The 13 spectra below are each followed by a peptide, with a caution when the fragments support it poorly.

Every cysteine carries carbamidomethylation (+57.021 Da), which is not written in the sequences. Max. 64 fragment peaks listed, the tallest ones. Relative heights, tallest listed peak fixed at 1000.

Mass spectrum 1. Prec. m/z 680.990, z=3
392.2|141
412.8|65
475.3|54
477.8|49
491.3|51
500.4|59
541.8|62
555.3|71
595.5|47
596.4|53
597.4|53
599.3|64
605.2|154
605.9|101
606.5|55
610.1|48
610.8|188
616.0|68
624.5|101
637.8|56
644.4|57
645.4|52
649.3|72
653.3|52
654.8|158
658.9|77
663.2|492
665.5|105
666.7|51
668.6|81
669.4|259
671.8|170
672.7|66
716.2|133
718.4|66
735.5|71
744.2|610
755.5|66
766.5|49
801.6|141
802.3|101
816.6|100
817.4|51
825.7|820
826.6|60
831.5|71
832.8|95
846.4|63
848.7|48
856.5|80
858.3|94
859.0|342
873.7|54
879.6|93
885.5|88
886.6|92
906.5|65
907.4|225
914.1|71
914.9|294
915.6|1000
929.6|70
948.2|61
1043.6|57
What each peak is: 392.2: b3 | 477.8: y8++ | 541.8: y9++ | 555.3: b4 | 605.2: y14+++ | 605.9: y10++ | 716.2: b11++ | 718.4: b5 | 744.2: y12++ | 802.3: b13++ | 816.6: y13-H2O++ | 825.7: y13++ | 831.5: b6 | 907.4: y14++
Proposed peptides:
1. (fo)-SLYYYIQQDTKGDYQK	85%
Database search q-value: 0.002

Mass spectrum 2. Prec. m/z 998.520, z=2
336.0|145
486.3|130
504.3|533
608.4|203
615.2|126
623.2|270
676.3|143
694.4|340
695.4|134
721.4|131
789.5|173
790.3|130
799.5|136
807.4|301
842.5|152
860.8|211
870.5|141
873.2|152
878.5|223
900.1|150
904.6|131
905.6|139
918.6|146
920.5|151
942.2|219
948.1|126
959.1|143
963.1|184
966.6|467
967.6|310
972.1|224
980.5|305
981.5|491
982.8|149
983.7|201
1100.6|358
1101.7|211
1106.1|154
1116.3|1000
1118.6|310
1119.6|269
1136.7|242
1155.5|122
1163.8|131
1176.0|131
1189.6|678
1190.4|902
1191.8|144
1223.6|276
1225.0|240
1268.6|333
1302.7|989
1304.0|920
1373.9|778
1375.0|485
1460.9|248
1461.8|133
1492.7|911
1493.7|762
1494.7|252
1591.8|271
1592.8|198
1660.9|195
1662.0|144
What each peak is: 336.0: y3 | 486.3: b4-H2O | 504.3: b4 | 676.3: y7-H2O | 694.4: y7 | 695.4: y7 isotope | 789.5: b7 | 807.4: y8 | 878.5: y9 | 904.6: b17++ | 918.6: b8 | 942.2: y18++ | 1100.6: b10-H2O | 1101.7: b10-H2O isotope | 1118.6: b10 | 1119.6: b10 isotope | 1189.6: b11 | 1302.7: b12 | 1373.9: b13 | 1375.0: b13 isotope | 1460.9: b14 | 1461.8: b14 isotope | 1492.7: y15 | 1493.7: y15 isotope | 1591.8: y16 | 1592.8: y16 isotope | 1660.9: b16 | 1662.0: b16 isotope
Proposed peptides:
1. IYKVPSTEAEALASSLM(ox)GL	99%
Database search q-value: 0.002; Cleavage: one end was not made by the enzyme

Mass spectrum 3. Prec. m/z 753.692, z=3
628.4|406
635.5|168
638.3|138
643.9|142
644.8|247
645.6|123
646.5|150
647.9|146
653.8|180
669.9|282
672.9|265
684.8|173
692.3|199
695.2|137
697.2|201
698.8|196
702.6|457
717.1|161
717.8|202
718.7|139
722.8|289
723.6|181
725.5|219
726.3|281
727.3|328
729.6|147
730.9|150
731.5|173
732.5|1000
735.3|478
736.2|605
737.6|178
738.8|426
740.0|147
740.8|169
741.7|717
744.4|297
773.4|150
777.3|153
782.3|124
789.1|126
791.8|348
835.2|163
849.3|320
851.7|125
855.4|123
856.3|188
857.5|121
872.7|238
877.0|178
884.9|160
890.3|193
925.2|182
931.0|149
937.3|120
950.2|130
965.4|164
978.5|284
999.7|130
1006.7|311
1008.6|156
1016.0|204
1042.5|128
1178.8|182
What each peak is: none
Proposed peptides: unknown

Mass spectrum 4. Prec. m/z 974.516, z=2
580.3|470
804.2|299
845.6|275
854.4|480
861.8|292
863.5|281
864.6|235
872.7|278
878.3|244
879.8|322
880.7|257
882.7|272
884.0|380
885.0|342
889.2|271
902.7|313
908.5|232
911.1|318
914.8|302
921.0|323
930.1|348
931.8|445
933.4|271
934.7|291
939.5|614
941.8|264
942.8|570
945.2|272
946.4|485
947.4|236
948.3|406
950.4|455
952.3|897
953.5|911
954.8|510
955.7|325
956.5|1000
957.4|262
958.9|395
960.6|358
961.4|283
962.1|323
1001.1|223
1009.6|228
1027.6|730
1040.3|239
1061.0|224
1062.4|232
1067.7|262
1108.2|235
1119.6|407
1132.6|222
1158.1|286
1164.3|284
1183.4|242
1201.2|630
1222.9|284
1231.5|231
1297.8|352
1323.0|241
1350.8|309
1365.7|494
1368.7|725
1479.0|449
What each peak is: 580.3: y5 | 908.5: y9 | 1062.4: y11 | 1119.6: y12 | 1297.8: b14 | 1365.7: y14 | 1368.7: b15 | 1479.0: y15
Proposed peptides:
1. ATTPVIM(ox)VGPGTGVAPFIGF	60%

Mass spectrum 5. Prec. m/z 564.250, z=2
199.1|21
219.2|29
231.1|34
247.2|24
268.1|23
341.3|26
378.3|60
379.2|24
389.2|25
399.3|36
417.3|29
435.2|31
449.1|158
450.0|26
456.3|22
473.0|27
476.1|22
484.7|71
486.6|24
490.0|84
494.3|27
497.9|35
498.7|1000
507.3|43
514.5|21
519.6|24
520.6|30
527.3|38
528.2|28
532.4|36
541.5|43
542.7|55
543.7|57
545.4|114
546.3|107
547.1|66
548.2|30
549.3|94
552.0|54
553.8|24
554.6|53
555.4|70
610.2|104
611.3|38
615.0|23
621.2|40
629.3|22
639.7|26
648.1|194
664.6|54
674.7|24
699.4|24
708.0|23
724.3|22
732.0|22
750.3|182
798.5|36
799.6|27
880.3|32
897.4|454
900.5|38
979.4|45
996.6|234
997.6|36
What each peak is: 750.3: y6 or b6 | 897.4: y7 or b7 | 979.4: b8-NH3 | 996.6: b8 | 997.6: b8 isotope
Proposed peptides:
1. TEM(ox)ENEFVL	98%
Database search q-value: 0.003; Cleavage: one end was not made by the enzyme

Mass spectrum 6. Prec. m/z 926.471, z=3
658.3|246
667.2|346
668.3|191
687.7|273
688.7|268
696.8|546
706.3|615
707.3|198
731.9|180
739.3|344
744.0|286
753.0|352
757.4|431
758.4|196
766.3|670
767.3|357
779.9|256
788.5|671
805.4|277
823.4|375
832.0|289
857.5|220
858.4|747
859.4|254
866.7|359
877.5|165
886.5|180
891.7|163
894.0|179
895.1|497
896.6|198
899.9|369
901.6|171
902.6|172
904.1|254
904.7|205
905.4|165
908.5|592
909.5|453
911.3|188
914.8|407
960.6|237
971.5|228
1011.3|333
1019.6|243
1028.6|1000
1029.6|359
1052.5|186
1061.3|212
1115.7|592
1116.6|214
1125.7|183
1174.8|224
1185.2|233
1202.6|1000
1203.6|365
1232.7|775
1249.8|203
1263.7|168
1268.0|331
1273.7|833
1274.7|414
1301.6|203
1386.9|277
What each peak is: 658.3: y6 | 667.2: b5 | 668.3: b5 isotope | 744.0: b13-H2O++ | 753.0: b13++ | 757.4: y7 | 758.4: y7 isotope | 766.3: b6 | 767.3: b6 isotope | 788.5: b14++ | 832.0: b15++ | 857.5: y17++ | 858.4: y8 | 859.4: y8 isotope | 904.1: b17++ | 960.6: b18++ | 971.5: y9 | 1011.3: b19++ | 1028.6: y10 | 1029.6: y10 isotope | 1115.7: y11 | 1116.6: y11 isotope | 1174.8: b22++ | 1185.2: y23++ | 1202.6: y12 | 1203.6: y12 isotope | 1249.8: y24++ | 1263.7: b11 | 1268.0: b24++ | 1273.7: y13 | 1274.7: y13 isotope | 1386.9: y14
Proposed peptides:
1. (fo)-NHEEEVKGLQAQIASSGLTVEVDAPK	80%

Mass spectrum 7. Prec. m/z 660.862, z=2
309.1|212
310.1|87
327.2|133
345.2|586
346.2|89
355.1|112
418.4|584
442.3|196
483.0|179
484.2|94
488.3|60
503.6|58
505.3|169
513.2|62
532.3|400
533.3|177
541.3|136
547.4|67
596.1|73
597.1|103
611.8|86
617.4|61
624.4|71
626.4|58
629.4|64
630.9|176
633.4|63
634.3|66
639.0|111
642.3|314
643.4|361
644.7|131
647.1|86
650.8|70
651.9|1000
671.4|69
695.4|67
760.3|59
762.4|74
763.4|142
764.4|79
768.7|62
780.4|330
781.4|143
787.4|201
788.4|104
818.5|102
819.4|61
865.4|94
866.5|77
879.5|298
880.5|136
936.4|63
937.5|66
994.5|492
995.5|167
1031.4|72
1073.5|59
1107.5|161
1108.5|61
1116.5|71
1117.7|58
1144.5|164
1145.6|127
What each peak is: 309.1: b3-H2O | 327.2: b3 | 418.4: y4 | 442.3: b4 | 488.3: y5-NH3 | 505.3: y5 | 513.2: a5 | 541.3: b5 | 634.3: y6-H2O | 651.9: prec-H2O++ | 762.4: y7-H2O | 763.4: y7-NH3 | 764.4: y7-NH3 isotope | 780.4: y7 | 781.4: y7 isotope | 879.5: y8 | 880.5: y8 isotope | 994.5: y9 | 995.5: y9 isotope | 1073.5: b10 | 1107.5: y10 | 1108.5: y10 isotope
Proposed peptides:
1. (fo)-GKLDVQFSGLTK	85%
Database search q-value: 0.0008

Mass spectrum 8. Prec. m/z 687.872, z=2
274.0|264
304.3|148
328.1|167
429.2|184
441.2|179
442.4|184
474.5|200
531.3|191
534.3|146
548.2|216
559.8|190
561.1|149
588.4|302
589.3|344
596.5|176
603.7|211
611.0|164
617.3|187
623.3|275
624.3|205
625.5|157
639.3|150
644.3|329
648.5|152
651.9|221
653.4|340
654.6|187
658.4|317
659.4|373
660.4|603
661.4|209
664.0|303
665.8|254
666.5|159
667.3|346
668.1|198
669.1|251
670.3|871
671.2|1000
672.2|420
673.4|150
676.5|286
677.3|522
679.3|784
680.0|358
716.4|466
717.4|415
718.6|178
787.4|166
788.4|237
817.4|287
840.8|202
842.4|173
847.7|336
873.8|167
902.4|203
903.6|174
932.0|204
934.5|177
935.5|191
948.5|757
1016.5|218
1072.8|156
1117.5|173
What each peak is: 304.3: y2 | 328.1: b3 | 441.2: b4 | 531.3: y4 | 588.4: b5 | 659.4: y5 or b6 | 716.4: y6 | 787.4: y7 | 934.5: y8
Proposed peptides:
1. (fo)-VTVLFAGQNIER	40%

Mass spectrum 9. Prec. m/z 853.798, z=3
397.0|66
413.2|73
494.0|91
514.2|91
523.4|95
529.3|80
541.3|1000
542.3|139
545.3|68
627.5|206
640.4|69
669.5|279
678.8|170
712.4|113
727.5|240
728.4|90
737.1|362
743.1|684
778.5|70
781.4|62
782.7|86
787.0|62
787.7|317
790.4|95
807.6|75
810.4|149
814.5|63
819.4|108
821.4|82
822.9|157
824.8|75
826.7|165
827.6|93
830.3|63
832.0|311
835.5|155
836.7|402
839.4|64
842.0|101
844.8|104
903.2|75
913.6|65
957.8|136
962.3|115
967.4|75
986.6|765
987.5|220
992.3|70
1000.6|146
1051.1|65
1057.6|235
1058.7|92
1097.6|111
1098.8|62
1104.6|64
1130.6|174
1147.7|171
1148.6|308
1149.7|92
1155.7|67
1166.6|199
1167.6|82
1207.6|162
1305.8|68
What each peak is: 494.0: y9++ | 514.2: b5 | 627.5: b6 | 669.5: b13-H2O++ | 678.8: b13++ | 727.5: a7 | 743.1: b14-H2O++ | 778.5: b15-H2O++ | 787.7: b15++ | 790.4: y7 | 835.5: b8-NH3 | 903.2: y17++ | 967.4: y18++ | 986.6: y9 | 987.5: y9 isotope | 992.3: b19++ | 1057.6: y10 | 1058.7: y10 isotope | 1148.6: b22-H2O++ | 1155.7: b11 | 1207.6: b23++ or y23-H2O++ | 1305.8: y12
Proposed peptides:
1. (fo)-VETGVLKPGM(ox)VVTFAPVNVTTEVK	85%
2. VET(fo)GVLKPGM(ox)VVTFAPVNVTTEVK	5%
The doubt is over which residue is modified.

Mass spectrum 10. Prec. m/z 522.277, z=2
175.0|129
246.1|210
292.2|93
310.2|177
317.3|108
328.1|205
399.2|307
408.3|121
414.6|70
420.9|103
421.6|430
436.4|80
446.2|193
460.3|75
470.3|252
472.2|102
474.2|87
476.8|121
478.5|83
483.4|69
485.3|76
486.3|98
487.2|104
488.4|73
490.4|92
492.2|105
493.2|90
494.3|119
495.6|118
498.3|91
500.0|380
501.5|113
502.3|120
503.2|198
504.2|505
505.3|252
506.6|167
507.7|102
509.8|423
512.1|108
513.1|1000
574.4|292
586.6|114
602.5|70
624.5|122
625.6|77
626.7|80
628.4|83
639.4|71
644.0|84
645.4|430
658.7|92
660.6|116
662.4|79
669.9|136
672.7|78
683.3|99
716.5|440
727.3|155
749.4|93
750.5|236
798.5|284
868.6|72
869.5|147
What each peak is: 175.0: y1 | 246.1: y2 | 310.2: b3-H2O | 317.3: y3 | 328.1: b3 | 399.2: b4 | 408.3: y8++ | 446.2: y4 | 470.3: b5 | 513.1: prec-H2O++ | 574.4: y5 | 645.4: y6 | 716.5: y7 | 727.3: b7 | 798.5: b8 | 869.5: b9
Proposed peptides:
1. (fo)-LSVAAQEAAR	85%
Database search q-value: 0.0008

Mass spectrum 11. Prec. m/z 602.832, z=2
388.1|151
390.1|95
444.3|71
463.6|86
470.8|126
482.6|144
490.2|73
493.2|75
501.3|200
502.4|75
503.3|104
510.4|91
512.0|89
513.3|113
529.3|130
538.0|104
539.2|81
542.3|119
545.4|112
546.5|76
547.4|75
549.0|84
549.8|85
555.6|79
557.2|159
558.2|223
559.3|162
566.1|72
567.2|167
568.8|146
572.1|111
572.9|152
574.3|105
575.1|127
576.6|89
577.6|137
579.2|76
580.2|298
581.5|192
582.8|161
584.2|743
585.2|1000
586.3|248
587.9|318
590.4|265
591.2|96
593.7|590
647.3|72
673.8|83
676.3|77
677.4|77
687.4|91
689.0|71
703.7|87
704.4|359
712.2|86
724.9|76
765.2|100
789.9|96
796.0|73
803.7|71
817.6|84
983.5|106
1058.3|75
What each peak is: 388.1: b3 | 390.1: y4 | 501.3: b4 | 502.4: b4 isotope | 558.2: b5 | 593.7: prec-H2O++ | 647.3: y6 | 687.4: b6 | 704.4: y7 | 983.5: b9-H2O | 1058.3: b10
Proposed peptides:
1. (fo)-LVFLGEQSVGK	85%
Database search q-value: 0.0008

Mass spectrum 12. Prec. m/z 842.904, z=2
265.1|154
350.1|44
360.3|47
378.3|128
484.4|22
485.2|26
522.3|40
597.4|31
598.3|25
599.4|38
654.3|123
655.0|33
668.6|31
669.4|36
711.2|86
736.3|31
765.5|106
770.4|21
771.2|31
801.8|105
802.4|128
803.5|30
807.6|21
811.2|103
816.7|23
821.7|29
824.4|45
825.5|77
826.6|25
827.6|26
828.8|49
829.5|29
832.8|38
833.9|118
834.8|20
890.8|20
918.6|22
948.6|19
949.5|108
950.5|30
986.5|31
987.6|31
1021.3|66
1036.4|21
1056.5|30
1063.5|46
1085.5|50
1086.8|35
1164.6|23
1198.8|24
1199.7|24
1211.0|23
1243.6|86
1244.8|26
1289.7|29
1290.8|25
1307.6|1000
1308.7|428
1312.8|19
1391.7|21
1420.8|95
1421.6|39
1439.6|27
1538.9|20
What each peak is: 265.1: b2 | 360.3: b3-H2O | 378.3: b3 | 522.3: y4 | 654.3: y11++ | 711.2: y12++ | 736.3: b6 | 833.9: prec-H2O++ | 949.5: y8 | 950.5: y8 isotope | 1063.5: y9 | 1289.7: y11-H2O | 1290.8: y11-H2O isotope | 1307.6: y11 | 1308.7: y11 isotope | 1391.7: b12 | 1420.8: y12
Proposed peptides:
1. (fo)-HVIPM(ox)NPNTDDLFK	80%

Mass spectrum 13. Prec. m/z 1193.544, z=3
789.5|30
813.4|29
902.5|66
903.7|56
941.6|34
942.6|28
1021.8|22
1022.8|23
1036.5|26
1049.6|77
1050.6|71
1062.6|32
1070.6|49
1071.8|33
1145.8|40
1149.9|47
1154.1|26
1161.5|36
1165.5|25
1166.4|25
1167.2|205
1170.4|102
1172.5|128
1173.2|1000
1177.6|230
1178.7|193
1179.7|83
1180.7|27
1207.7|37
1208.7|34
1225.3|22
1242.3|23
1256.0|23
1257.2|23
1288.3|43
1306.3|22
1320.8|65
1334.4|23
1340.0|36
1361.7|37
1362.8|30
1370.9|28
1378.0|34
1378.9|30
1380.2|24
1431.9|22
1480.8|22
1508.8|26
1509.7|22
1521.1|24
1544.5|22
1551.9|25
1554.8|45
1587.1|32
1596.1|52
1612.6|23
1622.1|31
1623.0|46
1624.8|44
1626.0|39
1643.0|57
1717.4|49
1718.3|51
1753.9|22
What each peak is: 789.5: b6 | 902.5: b7 | 941.6: y8 | 1049.6: b8 | 1070.6: y9 | 1071.8: y9 isotope | 1177.6: b9 | 1178.7: b9 isotope | 1207.7: y10 | 1208.7: y10 isotope | 1320.8: y11 | 1361.7: b11 | 1362.8: b11 isotope | 1508.8: b12 | 1509.7: b12 isotope | 1544.5: y27++ | 1624.8: y14 | 1626.0: y14 isotope | 1753.9: y15
Proposed peptides:
1. (fo)-FRCPEALFQPSFLGM(ox)ESCGIHETTFNSIMK	75%

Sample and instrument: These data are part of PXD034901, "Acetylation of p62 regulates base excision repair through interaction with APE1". Organism of origin: Homo sapiens. The sample: material: cells; genotype: Flag-p62 K264Q (acetylation-mimic) expression; treatment: pull-down bait Flag-p62-K264Q; extract: Flag-M2 affinity purification. The proteins underwent trypsin digestion. Instrument: LTQ Orbitrap Elite; fragmentation: CID. Expect fragment mass errors of up to 0.5 m/z.